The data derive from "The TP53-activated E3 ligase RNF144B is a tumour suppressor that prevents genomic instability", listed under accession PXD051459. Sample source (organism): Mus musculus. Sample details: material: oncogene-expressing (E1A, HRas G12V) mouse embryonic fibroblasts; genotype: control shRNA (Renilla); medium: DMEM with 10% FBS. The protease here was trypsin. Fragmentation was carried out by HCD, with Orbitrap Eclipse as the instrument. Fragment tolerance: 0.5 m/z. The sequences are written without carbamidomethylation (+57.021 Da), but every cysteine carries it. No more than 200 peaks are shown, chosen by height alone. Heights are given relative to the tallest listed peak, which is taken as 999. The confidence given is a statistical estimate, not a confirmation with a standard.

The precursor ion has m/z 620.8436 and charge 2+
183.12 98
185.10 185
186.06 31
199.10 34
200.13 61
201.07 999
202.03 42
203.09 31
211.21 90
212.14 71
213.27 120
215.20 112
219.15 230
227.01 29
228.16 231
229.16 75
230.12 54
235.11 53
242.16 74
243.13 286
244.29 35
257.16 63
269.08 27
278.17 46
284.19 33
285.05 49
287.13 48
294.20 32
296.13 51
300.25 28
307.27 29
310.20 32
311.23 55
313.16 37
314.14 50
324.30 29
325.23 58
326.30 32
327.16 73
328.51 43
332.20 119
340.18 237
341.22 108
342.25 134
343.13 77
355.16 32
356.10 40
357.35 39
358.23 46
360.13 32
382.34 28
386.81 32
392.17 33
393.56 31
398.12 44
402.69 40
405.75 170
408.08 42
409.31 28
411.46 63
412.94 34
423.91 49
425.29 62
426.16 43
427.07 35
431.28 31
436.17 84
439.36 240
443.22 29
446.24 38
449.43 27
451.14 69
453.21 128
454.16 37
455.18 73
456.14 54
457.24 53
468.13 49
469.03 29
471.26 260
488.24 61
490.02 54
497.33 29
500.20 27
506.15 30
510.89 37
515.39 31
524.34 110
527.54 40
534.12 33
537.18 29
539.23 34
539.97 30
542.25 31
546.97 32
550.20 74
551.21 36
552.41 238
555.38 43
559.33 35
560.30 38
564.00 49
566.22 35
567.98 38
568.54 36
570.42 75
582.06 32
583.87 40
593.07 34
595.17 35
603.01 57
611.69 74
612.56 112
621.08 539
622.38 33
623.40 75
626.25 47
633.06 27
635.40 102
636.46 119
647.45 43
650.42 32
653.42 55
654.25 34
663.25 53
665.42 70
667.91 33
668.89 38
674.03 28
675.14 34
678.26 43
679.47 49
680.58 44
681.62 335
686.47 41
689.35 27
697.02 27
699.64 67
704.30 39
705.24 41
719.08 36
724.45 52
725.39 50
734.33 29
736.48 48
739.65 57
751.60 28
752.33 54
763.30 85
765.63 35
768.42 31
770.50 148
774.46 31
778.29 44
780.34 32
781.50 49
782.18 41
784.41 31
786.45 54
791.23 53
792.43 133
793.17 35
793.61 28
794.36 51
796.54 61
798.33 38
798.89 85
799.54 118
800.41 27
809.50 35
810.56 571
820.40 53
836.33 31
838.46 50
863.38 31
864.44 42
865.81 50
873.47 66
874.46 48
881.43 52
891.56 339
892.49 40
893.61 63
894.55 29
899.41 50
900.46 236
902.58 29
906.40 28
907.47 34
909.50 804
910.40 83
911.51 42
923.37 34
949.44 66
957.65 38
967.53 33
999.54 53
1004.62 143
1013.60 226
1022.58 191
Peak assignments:
| m/z | ion |
|---|---|
| 185.10 | b2+ |
| 201.07 | y2-H2O+ |
| 219.15 | y2+ |
| 242.16 | b3+ |
| 325.23 | b4-H2O+ |
| 332.20 | y3+ |
| 431.28 | y4+ |
| 453.21 | b5-H2O+ |
| 471.26 | b5+ |
| 560.30 | y5+ |
| 770.50 | y7+ |
| 792.43 | b8-H2O+ |
| 810.56 | b8+ |
| 891.56 | b9-H2O+ |
| 909.50 | b9+ |
| 910.40 | b9+ M+1 |
| 999.54 | y9+ |
| 1004.62 | b10-H2O+ |
| 1022.58 | b10+ |
ID: LAGTQPLEVLEA - 99%
Molecular formula: C55H93N13O19 | Cleavages seen: 7 of 11 | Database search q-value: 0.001 | Measured neutral mass: 1239.673 Da